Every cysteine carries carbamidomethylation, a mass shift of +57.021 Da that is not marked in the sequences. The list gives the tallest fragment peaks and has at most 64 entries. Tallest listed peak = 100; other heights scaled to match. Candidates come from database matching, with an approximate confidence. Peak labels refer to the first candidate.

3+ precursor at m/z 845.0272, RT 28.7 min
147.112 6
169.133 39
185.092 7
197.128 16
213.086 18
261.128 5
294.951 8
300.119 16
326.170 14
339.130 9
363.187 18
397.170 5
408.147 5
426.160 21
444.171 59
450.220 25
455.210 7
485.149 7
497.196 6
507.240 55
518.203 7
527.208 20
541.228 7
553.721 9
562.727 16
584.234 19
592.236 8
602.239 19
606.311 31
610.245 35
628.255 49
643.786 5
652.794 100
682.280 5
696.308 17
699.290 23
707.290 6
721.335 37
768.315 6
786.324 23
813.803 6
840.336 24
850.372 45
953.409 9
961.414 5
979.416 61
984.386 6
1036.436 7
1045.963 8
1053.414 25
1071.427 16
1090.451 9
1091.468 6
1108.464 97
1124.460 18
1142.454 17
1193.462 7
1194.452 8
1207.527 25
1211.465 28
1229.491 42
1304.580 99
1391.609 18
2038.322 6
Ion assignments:
147.112	y1
363.187	y3
450.220	y4
507.240	y5
606.311	y6
721.335	y7
850.372	y8
979.416	y9
1108.464	y10
1207.527	y11
1304.580	y12
652.794	y12^2+
1391.609	y13
696.308	y13^2+
953.409	y19^2+
213.086	b2
300.119	b3
444.171	b5
541.228	b6
628.255	b7
840.336	b9
984.386	b11
1071.427	b12
1142.454	b13
1229.491	b14
961.414	y9-18
1090.451	y10-18
643.786	y12-18^2+
1036.436	y21-18^2+
339.130	b4-18
426.160	b5-18
610.245	b7-18
707.290	b8-18
1053.414	b12-18
1211.465	b14-18
185.092	a2
169.133	internal-PV-28
197.128	internal-PV
326.170	internal-PVE
397.170	internal-PSPD
455.210	internal-PVEE
Leading candidate: PDSGSPSPDSGSASPVEEEDVGSSEK - 99%
Theoretical neutral mass: 2532.0623 Da
Error: -1.0 ppm
From protein: Tripartite motif-containing protein 16 (TRIM16, O95361)
Taxon: Homo sapiens

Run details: The sample derives from Homo sapiens. The peptide ions were fragmented by HCD.